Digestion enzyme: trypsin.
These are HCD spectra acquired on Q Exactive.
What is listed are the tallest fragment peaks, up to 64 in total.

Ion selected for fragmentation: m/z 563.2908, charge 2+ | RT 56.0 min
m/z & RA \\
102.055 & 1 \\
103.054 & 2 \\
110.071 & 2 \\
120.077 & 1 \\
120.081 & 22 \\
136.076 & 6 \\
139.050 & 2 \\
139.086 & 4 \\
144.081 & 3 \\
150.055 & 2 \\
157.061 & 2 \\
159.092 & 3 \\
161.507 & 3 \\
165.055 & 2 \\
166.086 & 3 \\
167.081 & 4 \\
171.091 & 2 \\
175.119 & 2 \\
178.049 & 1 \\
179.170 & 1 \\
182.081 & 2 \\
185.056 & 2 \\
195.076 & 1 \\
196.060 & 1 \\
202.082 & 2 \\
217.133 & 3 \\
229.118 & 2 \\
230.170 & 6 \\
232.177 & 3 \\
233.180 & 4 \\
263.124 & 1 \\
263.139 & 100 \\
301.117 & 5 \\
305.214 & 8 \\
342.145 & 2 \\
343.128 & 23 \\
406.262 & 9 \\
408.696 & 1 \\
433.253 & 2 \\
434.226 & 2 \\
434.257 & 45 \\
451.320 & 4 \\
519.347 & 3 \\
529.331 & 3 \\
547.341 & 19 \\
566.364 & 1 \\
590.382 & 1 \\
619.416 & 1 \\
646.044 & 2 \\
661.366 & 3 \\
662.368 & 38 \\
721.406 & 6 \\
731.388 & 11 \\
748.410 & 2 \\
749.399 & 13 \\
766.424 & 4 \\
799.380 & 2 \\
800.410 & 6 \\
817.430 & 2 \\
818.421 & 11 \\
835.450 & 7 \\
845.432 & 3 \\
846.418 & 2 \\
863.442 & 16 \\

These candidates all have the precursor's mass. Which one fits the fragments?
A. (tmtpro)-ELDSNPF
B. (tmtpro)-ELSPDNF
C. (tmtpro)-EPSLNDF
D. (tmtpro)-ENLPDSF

A, peptide (tmtpro)-ELDSNPF. The b and y ions that match come to 7 for A, 3 for B, 2 for C and 2 for D.

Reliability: secure
Ions assigned:
- 166.086: y1
- 263.139: y2
- 434.257: b1
- 547.341: b2
- 662.368: b3
- 749.399: b4
- 863.442: b5
- 529.331: b2-H2O
- 731.388: b4-H2O
- 845.432: b5-H2O
- 846.418: b5-NH3
- 406.262: a1
- 519.347: a2
- 721.406: a4
- 835.450: a5
- 202.082: int SN
- 229.118: int LD
- 102.055: immonium E
- 120.081: immonium F
- 305.214: intact tag